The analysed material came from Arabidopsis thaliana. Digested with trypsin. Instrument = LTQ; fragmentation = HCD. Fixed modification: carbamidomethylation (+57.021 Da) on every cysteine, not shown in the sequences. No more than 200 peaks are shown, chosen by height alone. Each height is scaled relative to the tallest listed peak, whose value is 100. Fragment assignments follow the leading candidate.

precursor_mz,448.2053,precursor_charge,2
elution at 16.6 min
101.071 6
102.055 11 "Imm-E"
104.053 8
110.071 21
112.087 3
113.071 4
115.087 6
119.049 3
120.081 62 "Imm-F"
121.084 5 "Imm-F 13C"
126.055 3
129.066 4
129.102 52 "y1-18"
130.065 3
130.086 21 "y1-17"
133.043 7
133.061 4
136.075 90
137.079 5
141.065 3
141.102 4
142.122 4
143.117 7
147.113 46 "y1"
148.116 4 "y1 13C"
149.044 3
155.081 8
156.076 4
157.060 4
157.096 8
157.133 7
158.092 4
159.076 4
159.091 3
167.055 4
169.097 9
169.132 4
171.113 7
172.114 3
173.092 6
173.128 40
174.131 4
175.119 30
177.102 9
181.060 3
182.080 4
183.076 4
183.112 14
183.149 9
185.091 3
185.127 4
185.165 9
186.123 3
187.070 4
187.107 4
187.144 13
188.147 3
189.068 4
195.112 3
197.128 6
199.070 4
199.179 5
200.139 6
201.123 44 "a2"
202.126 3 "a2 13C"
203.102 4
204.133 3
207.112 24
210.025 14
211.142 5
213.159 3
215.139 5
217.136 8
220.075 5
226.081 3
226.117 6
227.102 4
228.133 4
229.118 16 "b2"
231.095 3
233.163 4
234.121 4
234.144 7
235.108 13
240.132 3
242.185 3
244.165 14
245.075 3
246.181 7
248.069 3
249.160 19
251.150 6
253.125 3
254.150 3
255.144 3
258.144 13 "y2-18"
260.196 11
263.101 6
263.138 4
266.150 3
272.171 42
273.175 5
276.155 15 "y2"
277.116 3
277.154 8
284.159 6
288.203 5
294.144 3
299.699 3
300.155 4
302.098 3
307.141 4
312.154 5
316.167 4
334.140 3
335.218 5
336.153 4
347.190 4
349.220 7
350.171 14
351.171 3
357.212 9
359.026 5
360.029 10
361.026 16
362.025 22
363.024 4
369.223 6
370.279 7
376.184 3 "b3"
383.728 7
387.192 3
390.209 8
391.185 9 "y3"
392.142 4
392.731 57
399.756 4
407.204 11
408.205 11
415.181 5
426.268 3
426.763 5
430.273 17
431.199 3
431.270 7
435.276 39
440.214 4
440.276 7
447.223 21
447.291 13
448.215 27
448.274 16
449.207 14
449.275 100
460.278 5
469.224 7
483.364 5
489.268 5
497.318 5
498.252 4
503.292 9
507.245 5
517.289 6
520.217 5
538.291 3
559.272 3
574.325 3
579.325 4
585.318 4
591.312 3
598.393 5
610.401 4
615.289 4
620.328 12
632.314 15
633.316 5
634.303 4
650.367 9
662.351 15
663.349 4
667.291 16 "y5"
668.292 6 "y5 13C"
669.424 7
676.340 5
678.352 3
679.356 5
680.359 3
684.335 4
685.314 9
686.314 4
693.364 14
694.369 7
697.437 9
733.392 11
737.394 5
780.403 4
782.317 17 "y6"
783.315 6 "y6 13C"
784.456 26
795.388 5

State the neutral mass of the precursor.
894.396 Da = 2 × (m/z − 1.00728).

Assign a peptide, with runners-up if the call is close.
LDFEDEK
Reliability: 0.90
Other candidates: IDFEDEK [0.05]
These differ only by I and L, which have the same mass.
Probable second peptide in the scan: YAAMLAEK [z=2] - 235.108 is b2; 347.190 is y3; 460.278 is y4; 591.312 is y5; 662.351 is y6; 733.392 is y7